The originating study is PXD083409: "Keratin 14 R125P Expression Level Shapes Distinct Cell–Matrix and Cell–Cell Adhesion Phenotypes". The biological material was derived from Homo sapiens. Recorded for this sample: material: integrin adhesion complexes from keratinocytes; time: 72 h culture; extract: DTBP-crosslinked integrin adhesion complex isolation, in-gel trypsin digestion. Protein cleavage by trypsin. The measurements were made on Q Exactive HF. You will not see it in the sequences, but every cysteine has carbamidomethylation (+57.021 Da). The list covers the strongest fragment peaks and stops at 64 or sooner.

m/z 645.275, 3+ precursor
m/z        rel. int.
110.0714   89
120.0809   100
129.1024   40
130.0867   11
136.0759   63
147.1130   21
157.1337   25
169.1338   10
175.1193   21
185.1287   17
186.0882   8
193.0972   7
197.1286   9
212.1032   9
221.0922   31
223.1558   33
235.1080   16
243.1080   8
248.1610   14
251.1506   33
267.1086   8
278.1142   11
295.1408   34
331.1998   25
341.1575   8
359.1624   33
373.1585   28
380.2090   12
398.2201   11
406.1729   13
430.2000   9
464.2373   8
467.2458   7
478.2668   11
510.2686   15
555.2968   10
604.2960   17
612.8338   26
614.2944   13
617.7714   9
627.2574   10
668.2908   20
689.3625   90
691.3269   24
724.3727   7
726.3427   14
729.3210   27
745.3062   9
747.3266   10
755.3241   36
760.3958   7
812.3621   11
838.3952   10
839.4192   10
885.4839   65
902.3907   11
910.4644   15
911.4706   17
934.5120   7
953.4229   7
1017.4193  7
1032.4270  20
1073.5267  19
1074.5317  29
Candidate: HIFSEDTSDFSGM[Oxidation]SETK
How sure: 99%
Modifications: oxidation on M13
Formula: C81H120N20O33S
Monoisotopic mass: 1932.8047 Da
Explained intensity: 43%
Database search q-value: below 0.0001
Protein match: Serpin B5 (SERPINB5, P36952)
Residues: 295-311
Organism: Homo sapiens
Interpreted peaks: immonium H = 110.0714; immonium F = 120.0809; y1-H2O = 129.1024; y1-NH3 = 130.0867; y1 = 147.1130; a2 = 223.1558; y2 = 248.1610; b2 = 251.1506; b3-H2O = 380.2090; b3 = 398.2201; y4 = 464.2373; b4-H2O = 467.2458; y6-CH4SO = 604.2960; b5 = 614.2944; y6 = 668.2908; y7-CH4SO = 691.3269; b6 = 729.3210; y7 = 755.3241; b7-H2O = 812.3621; y8-CH4SO = 838.3952; y8 = 902.3907; y9-CH4SO = 953.4229; y9 = 1017.4193; b9 = 1032.4270